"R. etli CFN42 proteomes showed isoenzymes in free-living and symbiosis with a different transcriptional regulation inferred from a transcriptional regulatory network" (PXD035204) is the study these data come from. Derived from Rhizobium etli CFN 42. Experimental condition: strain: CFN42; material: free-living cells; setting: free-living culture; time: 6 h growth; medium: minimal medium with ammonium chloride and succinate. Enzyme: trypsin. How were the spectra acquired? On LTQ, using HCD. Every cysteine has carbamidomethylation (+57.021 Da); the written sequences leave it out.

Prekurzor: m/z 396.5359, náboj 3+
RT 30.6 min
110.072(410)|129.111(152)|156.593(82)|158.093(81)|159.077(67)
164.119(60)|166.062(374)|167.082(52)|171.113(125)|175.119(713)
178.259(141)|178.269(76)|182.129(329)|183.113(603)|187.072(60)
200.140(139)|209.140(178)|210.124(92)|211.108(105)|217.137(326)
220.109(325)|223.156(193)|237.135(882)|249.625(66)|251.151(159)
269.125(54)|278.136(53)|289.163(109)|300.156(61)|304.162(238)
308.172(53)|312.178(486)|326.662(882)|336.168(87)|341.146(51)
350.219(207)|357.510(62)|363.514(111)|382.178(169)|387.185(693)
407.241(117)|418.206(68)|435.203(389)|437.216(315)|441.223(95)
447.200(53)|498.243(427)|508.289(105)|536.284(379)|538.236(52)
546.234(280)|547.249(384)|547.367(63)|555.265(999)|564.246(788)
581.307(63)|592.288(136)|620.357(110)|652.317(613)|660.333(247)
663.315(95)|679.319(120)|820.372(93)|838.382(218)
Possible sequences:
1. VHIGEPGGEHR - 99%
PTMs: none; Molecular formula: C50H78N18O16; Bond coverage: 10 of 10; Source protein: Probable dihydroorotase protein (RHE_CH01641, Q2K9P6); Position in protein: 67-77; Measured neutral mass: 1186.586 Da; Order taken from the database: none
Marked peaks:
ion	m/z
y1 +R	175.119
y2 +H	312.178
y2++	156.593
y3 +E	441.223
y4 +G	498.243
y4++	249.625
y5 +G	555.265
y5++	278.136
y6 +P	652.317
y6++	326.662
y8 +GE	838.382
y10+++ +HI	363.514
b2 +VH	237.135
b3 +I	350.219
b4 +G	407.241
b5 +E	536.284
y1-NH3	158.093
y5-NH3	538.236
y7-H2O++	382.178
y8-H2O	820.372
a2	209.140
a5	508.289
internal GE-CO	159.077
internal IG	171.113
internal GE	187.072
internal HI-CO	223.156
internal HI	251.151
internal IGE	300.156
internal HIG	308.172
internal GEPG	341.146
internal HIGE	437.216
Imm-H	110.072